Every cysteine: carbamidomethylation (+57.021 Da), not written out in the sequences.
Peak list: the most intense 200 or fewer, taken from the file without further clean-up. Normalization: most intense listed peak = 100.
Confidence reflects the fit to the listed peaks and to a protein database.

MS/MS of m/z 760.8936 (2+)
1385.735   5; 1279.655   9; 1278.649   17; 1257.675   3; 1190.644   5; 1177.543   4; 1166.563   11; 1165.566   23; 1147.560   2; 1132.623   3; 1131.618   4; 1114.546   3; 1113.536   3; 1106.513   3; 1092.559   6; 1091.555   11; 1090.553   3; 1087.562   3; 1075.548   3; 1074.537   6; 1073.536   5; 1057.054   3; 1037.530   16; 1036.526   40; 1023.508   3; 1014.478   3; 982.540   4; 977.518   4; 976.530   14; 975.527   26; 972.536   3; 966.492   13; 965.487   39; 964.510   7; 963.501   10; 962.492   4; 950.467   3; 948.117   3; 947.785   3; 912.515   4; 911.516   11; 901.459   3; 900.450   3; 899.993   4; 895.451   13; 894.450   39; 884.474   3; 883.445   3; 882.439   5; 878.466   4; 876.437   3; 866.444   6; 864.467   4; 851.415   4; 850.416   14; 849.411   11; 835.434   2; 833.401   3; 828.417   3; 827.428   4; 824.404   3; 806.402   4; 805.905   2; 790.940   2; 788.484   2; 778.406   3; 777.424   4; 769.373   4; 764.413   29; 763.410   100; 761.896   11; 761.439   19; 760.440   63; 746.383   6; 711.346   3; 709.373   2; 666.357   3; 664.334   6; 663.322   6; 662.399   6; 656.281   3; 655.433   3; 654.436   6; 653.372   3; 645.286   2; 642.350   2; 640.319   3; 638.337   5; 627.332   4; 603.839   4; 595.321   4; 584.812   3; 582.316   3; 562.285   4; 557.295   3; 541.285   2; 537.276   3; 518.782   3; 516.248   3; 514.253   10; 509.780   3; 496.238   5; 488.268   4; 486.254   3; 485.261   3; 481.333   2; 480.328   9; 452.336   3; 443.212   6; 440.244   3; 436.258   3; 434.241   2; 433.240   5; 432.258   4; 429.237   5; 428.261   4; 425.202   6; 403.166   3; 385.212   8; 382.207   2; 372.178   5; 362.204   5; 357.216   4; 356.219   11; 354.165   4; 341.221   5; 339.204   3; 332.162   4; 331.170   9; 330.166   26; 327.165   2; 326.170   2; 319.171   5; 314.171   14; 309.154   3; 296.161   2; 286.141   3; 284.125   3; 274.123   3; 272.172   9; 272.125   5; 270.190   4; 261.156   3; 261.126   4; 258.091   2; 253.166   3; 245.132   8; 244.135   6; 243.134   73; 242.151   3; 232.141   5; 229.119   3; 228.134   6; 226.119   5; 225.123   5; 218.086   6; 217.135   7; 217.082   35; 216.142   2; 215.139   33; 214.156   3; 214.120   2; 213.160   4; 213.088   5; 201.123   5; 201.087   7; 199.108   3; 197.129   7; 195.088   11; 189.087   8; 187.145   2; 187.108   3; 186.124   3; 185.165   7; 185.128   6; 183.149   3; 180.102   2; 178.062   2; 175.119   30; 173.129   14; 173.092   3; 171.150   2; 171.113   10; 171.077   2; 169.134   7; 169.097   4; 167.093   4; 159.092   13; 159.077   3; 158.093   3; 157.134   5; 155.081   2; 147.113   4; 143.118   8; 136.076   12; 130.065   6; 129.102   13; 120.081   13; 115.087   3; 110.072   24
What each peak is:
mz,ion
175.119,y1 +R
319.171,y3 +GS
432.258,y4 +L
595.321,y5 +Y
666.357,y6 +A
763.410,y7 +P
382.207,y7^2
894.450,y8 +M
965.487,y9 +A
1036.526,y10 +A
1165.566,y11 +E
1278.649,y12 +L
243.134,b2 +IE
356.219,b3 +L
485.261,b4 +E
627.332,b6 +AA
158.093,y1-17
746.383,y7-17
876.437,y8-18
1147.560,y11-18
225.123,b2-18
215.139,a2
143.118,int(LG-28)
169.097,int(PA)
171.113,int(LG)
173.092,int(EA-28)
201.087,int(EA)
272.125,int(EAA)
274.123,int(AAM)
296.161,int(LEA-18)
314.171,int(LEA)
332.162,int(PAY)
354.165,int(ELE-18)
372.178,int(ELE)
403.166,int(EAAM)
443.212,int(ELEA)
136.076,Imm-Y
216.142,a2+i
244.135,b2+i
764.413,y7+i
895.451,y8+i
966.492,y9+i
1037.530,y10+i
1166.563,y11+i
1279.655,y12+i
ID: IELEAAMPAYLGSR [confident, 99%]
Molecular formula: C67H109N17O21S
Theoretical neutral mass: 1519.7705 Da
Explained intensity: 42%
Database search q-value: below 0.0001
Taxon: Frankia alni
Residues whose order the peaks leave open: I1-E2, G12-S13

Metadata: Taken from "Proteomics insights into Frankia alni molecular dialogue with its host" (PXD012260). The sample was obtained from Frankia alni ACN14a. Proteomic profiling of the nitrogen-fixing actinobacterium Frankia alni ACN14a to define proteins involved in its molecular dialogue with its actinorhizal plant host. Recorded for this sample: strain: ACN14a. Enzyme: trypsin. Instrument = Q Exactive.